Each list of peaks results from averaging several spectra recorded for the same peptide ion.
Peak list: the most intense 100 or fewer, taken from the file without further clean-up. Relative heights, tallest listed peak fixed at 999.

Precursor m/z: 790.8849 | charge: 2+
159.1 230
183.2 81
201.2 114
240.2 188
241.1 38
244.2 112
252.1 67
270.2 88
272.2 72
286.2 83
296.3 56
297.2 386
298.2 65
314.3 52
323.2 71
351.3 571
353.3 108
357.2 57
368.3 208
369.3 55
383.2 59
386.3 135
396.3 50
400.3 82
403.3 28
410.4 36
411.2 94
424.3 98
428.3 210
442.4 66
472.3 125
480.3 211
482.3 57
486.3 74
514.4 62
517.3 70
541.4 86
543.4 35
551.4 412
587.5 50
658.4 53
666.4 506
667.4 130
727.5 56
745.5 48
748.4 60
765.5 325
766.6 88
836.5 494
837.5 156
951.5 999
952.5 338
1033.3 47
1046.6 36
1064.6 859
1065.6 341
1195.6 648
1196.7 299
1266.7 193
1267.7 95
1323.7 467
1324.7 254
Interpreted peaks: y3 +FGK = 351.3 | y4 +E = 480.3 | y5 +A = 551.4 | y6 +D = 666.4 | y7 +V = 765.5 | y8 +A = 836.5 | y9 +D = 951.5 | y10 +L = 1064.6 | y11 +M = 1195.6 | y12 +A = 1266.7 | y13 +G = 1323.7 | b2 +AS = 159.1 | b5 +VGA = 386.3 | b6 +M = 517.3 | b8 +LD = 745.5 | y7-NH3 = 748.4 | y10-H2O = 1046.6 | b3-H2O = 240.2 | b4-H2O = 297.2 | b5-H2O = 368.3 | b8-H2O = 727.5 | b5-H2O iso1 = 369.3 | y6 iso1 = 667.4 | y7 iso1 = 766.6 | y8 iso1 = 837.5 | y9 iso1 = 952.5 | y10 iso1 = 1065.6 | y11 iso1 = 1196.7 | y12 iso1 = 1267.7 | y13 iso1 = 1324.7
Interpretation: ASVGAMLDAVDAEFGK (0.99)
Modified residues: none
Calculated monoisotopic mass: 1579.7552 Da
Residues the ladder does not order: A1-S2, F14-K16

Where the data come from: Origin (species): Zea mays. Frag. method: HCD. Expect fragment mass errors of up to 0.5 m/z.